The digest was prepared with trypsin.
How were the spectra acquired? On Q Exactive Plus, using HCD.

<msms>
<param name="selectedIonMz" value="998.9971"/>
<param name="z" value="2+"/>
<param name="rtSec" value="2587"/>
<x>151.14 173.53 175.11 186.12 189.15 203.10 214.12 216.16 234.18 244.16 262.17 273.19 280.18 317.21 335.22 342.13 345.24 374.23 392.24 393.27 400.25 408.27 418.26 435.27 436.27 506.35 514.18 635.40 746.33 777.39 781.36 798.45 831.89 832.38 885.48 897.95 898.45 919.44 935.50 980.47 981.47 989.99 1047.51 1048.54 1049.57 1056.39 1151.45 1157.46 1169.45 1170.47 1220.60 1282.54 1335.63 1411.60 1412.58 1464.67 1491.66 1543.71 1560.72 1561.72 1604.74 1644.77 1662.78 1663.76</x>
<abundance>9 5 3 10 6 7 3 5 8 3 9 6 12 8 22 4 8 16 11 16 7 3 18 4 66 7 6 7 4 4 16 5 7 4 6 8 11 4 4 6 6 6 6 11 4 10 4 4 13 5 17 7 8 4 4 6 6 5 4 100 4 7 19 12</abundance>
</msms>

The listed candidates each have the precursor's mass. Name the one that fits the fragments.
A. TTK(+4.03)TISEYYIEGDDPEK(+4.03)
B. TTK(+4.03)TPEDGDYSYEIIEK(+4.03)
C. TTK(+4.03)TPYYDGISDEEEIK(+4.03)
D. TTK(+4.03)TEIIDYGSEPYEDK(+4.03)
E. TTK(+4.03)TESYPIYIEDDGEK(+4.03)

B, namely TTK(+4.03)TPEDGDYSYEIIEK(+4.03). b and y ions matched to peaks: 10 for A, 23 for B, 12 for C, 9 for D and 10 for E.

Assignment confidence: 0.99
Marked peaks: 1561.72 is y13 | 436.27 is b4 | 335.22 is b3 | 1662.78 is y14 | 418.26 is b4-H2O | 1220.60 is y10 | 781.36 is y13²⁺ | 393.27 is y3 | 280.18 is y2 | 1048.54 is y8 | 898.45 is y15²⁺+i | 262.17 is y2-H2O | 151.14 is y1 | 317.21 is b3-H2O | 234.18 is int. TK(+4.03) | 897.95 is y15²⁺ | 1335.63 is y11 | 1644.77 is y14-H2O | 203.10 is b2 | 831.89 is y14²⁺ | 506.35 is y4 | 635.40 is y5 | 885.48 is y7 | 1464.67 is y12 | 514.18 is int. PEDGD | 989.99 is precursor-H2O²⁺ | 1491.66 is b13 | 798.45 is y6 | 216.16 is int. TK(+4.03)-H2O | 1543.71 is y13-H2O | 1604.74 is b14 | 746.33 is b13²⁺ | 777.39 is b7 | 342.13 is int. PED | 408.27 is a4 | 175.11 is a2